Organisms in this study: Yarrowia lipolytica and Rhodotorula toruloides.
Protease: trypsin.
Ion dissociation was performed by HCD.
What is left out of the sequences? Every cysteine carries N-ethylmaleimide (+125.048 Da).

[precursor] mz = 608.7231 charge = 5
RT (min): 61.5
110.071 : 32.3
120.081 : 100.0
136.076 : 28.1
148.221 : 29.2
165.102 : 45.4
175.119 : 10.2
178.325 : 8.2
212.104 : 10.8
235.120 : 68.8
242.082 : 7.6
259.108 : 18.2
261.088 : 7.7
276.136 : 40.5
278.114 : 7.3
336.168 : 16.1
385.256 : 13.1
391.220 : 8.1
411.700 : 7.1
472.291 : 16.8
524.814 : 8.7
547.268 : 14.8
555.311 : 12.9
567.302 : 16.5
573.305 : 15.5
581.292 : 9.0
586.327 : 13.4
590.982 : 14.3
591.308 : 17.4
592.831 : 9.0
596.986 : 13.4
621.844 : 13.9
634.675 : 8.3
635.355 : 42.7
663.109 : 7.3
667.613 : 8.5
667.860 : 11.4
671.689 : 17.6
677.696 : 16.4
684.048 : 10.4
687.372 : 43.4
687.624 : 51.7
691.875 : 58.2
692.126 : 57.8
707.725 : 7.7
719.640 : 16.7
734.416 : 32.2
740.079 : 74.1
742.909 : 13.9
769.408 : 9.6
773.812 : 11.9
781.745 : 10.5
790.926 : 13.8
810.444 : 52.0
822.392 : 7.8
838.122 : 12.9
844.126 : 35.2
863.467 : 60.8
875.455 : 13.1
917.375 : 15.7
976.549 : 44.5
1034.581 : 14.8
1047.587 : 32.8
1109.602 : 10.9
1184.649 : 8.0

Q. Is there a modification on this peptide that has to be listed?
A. No, there is none to report.

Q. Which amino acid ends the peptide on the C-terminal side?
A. It is arginine (R).

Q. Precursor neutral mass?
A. It is 3038.579 Da, since (m/z − 1.00728) × 5 gives that value.

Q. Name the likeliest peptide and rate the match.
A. FQPHTPNPATRPQNVGIHAIEVYSPLR
Assignment confidence: firm

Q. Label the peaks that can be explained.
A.
mz,ion
175.119,y1+
385.256,y3+
472.291,y4+
635.355,y5+
734.416,y6+
863.467,y7+
976.549,y8+
1047.587,y9+
1184.649,y10+
592.831,y10++
684.048,y18+++
707.725,y19+++
1109.602,y20++
740.079,y20+++
810.444,y22+++
844.126,y23+++
276.136,b2+
822.392,b7+
411.700,b7++
769.408,b21+++
259.108,b2-NH3+
212.104,internal PN
235.120,internal PH
336.168,internal PHT
547.268,internal PHTPN
110.071,imm H
120.081,imm F
136.076,imm Y

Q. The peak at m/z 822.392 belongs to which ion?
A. The peak at m/z 822.392 comes from b7+, that is, the first 7 residues (FQPHTPN), charge 1+.